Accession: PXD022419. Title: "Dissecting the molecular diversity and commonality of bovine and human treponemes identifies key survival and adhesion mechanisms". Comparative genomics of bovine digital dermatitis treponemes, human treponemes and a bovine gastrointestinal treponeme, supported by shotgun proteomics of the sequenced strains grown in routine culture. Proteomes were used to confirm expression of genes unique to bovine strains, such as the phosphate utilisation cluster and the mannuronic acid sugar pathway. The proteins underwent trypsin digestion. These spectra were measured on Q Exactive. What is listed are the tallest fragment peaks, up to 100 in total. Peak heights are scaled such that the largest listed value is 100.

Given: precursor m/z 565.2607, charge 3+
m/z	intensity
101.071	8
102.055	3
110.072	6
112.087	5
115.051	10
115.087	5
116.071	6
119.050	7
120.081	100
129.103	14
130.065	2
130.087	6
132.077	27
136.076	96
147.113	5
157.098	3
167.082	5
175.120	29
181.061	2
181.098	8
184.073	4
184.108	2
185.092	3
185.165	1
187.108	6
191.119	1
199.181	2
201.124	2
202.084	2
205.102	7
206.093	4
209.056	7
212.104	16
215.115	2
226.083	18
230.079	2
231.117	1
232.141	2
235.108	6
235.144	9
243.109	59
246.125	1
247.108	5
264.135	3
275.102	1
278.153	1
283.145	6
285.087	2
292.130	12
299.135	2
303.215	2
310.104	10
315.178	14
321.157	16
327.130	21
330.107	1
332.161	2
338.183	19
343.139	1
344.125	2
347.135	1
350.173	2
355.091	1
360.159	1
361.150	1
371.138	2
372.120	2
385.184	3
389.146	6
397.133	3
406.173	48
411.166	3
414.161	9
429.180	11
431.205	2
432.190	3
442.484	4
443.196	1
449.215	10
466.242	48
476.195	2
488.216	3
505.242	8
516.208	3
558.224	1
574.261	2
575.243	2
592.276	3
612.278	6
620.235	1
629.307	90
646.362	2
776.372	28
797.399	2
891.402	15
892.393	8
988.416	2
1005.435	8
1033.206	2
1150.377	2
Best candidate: NQYVSPNDFYQYR
Probability correct: 0.99
Elemental formula: C77H104N20O24
Explained intensity: 73%
Backbone bonds with an ion: 10 of 12
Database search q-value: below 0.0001
From protein: Uncharacterized protein (FUT82_14265, A0A0B7GWS4)
Position in protein: 282-294
Observed mass: 1692.760 Da
Assigned peaks: 175.12: y1; 338.18: y2; 466.24: y3; 629.31: y4; 776.37: y5; 891.40: y6; 243.11: b2; 406.17: b3; 505.24: b4; 592.28: b5; 321.16: y2-NH3; 449.22: y3-NH3; 612.28: y4-NH3; 988.42: y7-NH3; 226.08: b2-NH3; 389.15: b3-NH3; 488.22: b4-NH3; 574.26: b5-H2O; 575.24: b5-NH3; 215.12: a2; 157.10: SP-CO internal; 167.08: SP-H2O internal; 184.11: PN-CO internal; 185.09: SP internal; 187.11: VS internal; 202.08: ND-CO internal; 212.10: PN internal; 230.08: ND internal; 264.14: QY-CO internal; 292.13: QY internal; 299.14: SPN internal; 327.13: PND internal; 332.16: YVS-H2O internal; 350.17: YVS internal; 414.16: SPND internal; 101.07: Imm-Q; 112.09: Imm-R-NH3; 120.08: Imm-F; 136.08: Imm-Y